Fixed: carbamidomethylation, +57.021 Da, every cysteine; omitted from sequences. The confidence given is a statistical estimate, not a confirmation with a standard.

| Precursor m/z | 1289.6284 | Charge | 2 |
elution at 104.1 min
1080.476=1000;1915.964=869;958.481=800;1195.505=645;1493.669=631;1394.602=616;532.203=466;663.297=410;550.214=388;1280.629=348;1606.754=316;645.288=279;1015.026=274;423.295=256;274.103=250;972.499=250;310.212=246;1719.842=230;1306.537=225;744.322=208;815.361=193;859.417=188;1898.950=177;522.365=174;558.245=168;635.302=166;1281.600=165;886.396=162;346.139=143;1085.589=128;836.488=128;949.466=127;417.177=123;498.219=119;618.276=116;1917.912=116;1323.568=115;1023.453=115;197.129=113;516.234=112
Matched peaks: [(197.129, "internal PV"), (274.103, "internal SAD"), (310.212, "internal IPV"), (346.139, "b(3)-H2O"), (417.177, "b(4)-H2O"), (423.295, "internal IPVL"), (522.365, "internal PVLIV"), (532.203, "b(5)-H2O"), (550.214, "b(5)"), (558.245, "y(4)"), (635.302, "a(6)"), (645.288, "b(6)-H2O"), (663.297, "b(6)"), (744.322, "y(5)"), (815.361, "y(6)"), (859.417, "b(8)"), (886.396, "y(7)"), (958.481, "y(17)^2+"), (972.499, "b(9)"), (1015.026, "y(18)^2+"), (1023.453, "y(8)"), (1080.476, "y(9)"), (1085.589, "b(10)"), (1195.505, "y(10)"), (1280.629, "parent-H2O^2+"), (1306.537, "y(11)-NH3"), (1323.568, "y(11)"), (1394.602, "y(12)"), (1493.669, "y(13)"), (1606.754, "y(14)"), (1719.842, "y(15)"), (1898.950, "y(17)-NH3"), (1915.964, "y(17)")]
Proposed peptides: {"EFSADIPVLIVAQN[Deamidated]GHAAWCNHK": "very strong"}
Mods: deamidation on N14
Elemental formula: C115H172N32O34S
Explained intensity: 92%
Bonds covered: 14 of 22

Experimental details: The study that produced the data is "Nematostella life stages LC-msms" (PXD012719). Species sampled: Nematostella vectensis. Digestion: trypsin. Which instrument and fragmentation? Q Exactive and HCD.